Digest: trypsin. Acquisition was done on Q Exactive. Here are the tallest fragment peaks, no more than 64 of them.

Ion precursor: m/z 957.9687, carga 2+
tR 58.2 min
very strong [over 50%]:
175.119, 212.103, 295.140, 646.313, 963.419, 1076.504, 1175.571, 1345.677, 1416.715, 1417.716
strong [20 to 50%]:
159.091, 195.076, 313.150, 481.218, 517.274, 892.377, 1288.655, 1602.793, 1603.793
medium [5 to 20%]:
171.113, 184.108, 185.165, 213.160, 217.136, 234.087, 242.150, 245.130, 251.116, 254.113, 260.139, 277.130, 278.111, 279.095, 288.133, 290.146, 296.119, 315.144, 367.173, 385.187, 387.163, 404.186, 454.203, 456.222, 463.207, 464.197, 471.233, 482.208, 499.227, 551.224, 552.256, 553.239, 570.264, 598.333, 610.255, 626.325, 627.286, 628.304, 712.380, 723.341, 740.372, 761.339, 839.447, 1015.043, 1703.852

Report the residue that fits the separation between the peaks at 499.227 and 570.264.
The observed gap, 71.037, agrees with the residue mass of alanine (A), 71.037.

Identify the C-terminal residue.
R = arginine.

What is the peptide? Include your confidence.
NPTWAGLVLAMDELNDR 0.99

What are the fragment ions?
imm W (159.091), int GL (171.113), y1 (175.119), a2 (184.108), int LV-CO (185.165), b2-NH3 (195.076), b2 (212.103), int LV (213.160), int AGL (242.150), int TW-CO (260.139), int TW (288.133), y2 (290.146), b3-H2O (295.140), b3-NH3 (296.119), b3 (313.150), int WAG (315.144), int PTW-H2O (367.173), int PTW (385.187), y3-NH3 (387.163), y3 (404.186), int PTWA (456.222), a4 (471.233), b4-H2O (481.218), y8++ (482.208), b4 (499.227), y4 (517.274), b5-H2O (552.256), b5-NH3 (553.239), b5 (570.264), b6-NH3 (610.255), int PTWAGL (626.325), b6 (627.286), y5-H2O (628.304), y5 (646.313), a7 (712.380), b7-NH3 (723.341), b7 (740.372), y6 (761.339), b8 (839.447), y7 (892.377), y8 (963.419), y9 (1076.504), y10 (1175.571), y11 (1288.655), y12 (1345.677), y13 (1416.715), y13 iso1 (1417.716), y14 (1602.793), y14 iso1 (1603.793), y15 (1703.852)

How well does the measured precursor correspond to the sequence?
The error is -4.0 ppm, given a calculated m/z of 957.9725.

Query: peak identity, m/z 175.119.
m/z 175.119: y1, the last residue (R), charge 1+.

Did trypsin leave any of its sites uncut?
None.